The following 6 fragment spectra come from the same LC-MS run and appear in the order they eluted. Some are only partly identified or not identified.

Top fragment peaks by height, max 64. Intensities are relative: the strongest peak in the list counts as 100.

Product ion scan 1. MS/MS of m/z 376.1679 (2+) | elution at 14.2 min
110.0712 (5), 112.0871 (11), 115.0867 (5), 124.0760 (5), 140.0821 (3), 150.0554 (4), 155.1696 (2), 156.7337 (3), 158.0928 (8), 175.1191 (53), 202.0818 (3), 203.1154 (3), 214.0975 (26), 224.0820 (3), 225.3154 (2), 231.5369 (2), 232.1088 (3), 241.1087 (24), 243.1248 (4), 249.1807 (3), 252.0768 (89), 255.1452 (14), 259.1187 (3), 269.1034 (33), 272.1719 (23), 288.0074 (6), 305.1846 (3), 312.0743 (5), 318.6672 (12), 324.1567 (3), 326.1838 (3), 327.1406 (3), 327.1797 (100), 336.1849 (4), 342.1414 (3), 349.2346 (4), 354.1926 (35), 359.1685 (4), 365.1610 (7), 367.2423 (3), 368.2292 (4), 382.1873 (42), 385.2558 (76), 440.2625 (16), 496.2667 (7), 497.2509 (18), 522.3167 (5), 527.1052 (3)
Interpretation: no reliable match

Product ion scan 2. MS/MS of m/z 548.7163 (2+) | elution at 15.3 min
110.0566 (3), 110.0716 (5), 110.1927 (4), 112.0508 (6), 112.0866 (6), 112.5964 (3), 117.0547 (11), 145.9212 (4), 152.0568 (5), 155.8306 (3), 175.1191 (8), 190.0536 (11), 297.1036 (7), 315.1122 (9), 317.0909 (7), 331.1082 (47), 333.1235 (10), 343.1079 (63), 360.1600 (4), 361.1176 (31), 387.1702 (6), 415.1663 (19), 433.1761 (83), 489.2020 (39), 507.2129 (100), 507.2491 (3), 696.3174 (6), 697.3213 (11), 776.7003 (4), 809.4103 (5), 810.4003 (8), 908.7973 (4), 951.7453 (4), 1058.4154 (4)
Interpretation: (+42.01)-M(+15.99)LGGSGS(+79.97)HGR [tentative] or (+42.01)-M(+15.99)LGGS(+79.97)GSHGR [doubtful]
Assigned peaks (top candidate):
mz,ion
190.0536,b1
175.1191,y1
112.0866,immonium R-NH3
696.3174,y8-H3PO4
809.4103,y9-H3PO4
110.0716,immonium H
360.1600,b3

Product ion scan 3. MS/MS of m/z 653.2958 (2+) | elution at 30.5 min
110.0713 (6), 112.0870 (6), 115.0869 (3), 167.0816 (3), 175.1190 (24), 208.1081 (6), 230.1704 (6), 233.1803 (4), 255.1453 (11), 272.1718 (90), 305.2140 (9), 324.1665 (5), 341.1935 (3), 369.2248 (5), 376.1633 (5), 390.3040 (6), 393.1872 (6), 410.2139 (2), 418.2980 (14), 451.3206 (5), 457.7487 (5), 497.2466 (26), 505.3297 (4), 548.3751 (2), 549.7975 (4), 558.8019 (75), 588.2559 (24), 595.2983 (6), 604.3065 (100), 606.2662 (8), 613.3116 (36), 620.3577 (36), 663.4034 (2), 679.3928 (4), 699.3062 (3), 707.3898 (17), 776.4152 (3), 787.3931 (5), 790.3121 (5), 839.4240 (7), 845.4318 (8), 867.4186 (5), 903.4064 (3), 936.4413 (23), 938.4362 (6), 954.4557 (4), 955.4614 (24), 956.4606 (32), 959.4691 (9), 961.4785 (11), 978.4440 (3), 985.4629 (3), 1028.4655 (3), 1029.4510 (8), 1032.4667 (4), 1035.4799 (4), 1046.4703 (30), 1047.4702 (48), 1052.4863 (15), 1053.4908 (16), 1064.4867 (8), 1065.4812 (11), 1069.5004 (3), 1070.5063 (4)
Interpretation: (+304.21)-LSDPC(+57.02)SS(+79.97)R [doubtful] or (+304.21)-LSDPC(+57.02)S(+79.97)SR [doubtful]
Assigned peaks (top candidate):
mz,ion
604.3065,p-H3PO4 2+
620.3577,b3
588.2559,y5-H3PO4
175.1190,y1
418.2980,b1
305.2140,cleaved tag
390.3040,a1
112.0870,immonium R-NH3
790.3121,y7-H3PO4
505.3297,b2

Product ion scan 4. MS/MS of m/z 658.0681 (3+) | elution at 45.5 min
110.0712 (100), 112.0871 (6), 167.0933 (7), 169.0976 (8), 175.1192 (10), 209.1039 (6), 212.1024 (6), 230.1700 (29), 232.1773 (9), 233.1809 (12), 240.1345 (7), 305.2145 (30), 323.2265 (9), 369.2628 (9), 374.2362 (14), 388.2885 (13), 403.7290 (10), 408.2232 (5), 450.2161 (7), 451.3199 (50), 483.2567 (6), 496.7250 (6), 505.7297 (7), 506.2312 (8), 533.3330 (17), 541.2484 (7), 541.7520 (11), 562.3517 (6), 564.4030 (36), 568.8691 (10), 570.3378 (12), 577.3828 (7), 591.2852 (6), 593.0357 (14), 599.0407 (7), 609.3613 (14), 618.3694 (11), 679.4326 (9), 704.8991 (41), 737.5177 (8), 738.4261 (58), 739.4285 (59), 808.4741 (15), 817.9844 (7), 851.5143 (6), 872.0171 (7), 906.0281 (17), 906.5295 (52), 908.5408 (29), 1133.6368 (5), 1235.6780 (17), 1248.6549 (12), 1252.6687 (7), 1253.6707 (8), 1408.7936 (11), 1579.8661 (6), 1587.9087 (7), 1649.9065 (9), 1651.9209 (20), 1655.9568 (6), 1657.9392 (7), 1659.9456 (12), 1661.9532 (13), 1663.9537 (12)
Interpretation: no reliable match

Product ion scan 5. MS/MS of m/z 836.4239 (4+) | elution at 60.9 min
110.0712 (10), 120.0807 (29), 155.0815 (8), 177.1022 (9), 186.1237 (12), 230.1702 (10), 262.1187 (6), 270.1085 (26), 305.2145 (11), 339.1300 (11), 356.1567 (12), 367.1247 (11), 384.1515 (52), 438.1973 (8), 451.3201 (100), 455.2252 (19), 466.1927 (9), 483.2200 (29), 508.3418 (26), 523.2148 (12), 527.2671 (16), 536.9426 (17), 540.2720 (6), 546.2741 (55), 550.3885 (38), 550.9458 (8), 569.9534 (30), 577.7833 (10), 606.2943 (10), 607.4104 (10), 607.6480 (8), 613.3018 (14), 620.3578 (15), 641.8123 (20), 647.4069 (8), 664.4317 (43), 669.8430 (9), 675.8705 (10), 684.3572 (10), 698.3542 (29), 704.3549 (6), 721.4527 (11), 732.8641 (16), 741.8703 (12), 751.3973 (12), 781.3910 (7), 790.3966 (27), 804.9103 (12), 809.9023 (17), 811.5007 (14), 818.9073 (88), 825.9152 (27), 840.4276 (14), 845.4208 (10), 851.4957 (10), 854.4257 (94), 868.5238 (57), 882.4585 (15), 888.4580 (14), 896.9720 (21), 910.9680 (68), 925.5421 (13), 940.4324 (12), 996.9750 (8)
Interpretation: (+304.21)-PPSQSLTSSSLSSPDIFDSPSPEEDK(+304.21) [doubtful] or (+304.21)-FRESIYHIMATQPGAPS(+79.97)ALS(+79.97)RGGK(+304.21) [doubtful]
Assigned peaks (top candidate):
mz,ion
451.3201,y1
120.0807,immonium F
305.2145,cleaved tag

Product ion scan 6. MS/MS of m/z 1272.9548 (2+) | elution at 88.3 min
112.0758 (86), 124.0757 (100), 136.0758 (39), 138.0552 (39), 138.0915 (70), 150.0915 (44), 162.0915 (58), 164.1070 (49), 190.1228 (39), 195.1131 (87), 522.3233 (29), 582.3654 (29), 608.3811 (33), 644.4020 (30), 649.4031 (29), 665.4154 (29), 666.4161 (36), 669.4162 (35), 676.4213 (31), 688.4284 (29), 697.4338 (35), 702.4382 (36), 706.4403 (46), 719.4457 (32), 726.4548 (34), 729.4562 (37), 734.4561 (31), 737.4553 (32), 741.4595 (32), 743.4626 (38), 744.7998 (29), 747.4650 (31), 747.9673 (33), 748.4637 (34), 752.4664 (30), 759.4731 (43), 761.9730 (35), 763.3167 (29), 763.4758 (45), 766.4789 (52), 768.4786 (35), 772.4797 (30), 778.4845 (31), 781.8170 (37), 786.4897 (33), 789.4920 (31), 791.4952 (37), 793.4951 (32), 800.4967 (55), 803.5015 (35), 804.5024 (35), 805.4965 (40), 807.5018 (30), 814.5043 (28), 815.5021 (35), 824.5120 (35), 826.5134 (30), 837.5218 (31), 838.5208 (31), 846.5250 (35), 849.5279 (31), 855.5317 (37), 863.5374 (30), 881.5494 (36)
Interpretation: unidentified

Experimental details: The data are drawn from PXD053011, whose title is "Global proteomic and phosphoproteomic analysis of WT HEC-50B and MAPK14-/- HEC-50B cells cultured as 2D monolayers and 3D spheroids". In terms of species, the sample is from Homo sapiens. Recorded for this sample: strain: HEC-50B; material: cells; time: 12 days culture; extract: phosphopeptides (Fe-NTA enrichment); mixed conditions: wild type and MAPK14 knockout, 2D monolayer and 3D spheroid; fraction: 2. The proteins were cleaved with trypsin. Run on Orbitrap Exploris 480, fragmented with HCD.